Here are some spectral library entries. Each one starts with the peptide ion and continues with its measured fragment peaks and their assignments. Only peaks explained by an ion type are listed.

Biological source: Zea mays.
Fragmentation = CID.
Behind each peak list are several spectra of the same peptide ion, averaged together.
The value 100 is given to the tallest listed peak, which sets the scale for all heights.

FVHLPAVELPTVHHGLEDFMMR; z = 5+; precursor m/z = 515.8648
251.145 30 int. HL
306.152 63 y2
366.187 12 b3-H2O
384.196 75 b3
420.166 11 y3-NH3
435.228 30 int. PTVH
437.193 100 y3
469.285 37 a4
497.281 68 b4
568.251 15 y9++
572.285 22 int. PTVHH
584.258 60 y4
585.253 9 y4 iso1
665.367 80 b6
699.287 31 y5
764.438 45 b7
785.360 41 y13++
785.862 45 y13++ iso1
810.316 13 y6-H2O
828.329 21 y6
893.484 38 b8
894.481 40 b8 iso1
981.420 13 y8-NH3
998.437 50 y8
Probability correct: 99%